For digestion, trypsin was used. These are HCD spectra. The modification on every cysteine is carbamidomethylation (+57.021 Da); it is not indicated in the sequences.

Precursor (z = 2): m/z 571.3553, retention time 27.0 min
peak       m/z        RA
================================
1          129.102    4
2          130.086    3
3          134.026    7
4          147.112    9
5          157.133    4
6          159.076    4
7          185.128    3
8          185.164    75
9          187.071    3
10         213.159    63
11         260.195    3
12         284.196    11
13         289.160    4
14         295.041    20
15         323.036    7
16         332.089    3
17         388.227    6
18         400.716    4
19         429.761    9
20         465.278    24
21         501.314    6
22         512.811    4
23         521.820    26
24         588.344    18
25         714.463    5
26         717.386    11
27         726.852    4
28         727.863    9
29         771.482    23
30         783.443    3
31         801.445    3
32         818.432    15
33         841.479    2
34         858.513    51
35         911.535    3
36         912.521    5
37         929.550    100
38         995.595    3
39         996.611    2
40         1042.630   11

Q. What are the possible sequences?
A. VLASGGLRIQK 99%

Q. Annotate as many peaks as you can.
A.
m/z 129.102: y1-H2O
m/z 130.086: y1-NH3
m/z 147.112: y1
m/z 157.133: int LA-CO
m/z 159.076: int AS
m/z 185.128: int LA
m/z 185.164: a2
m/z 213.159: b2
m/z 284.196: b3
m/z 429.761: y8 2+
m/z 465.278: y9 2+
m/z 512.811: y10-H2O 2+
m/z 521.820: y10 2+
m/z 714.463: y6
m/z 771.482: y7
m/z 841.479: y8-NH3
m/z 858.513: y8
m/z 911.535: y9-H2O
m/z 912.521: y9-NH3
m/z 929.550: y9
m/z 995.595: b10
m/z 1042.630: y10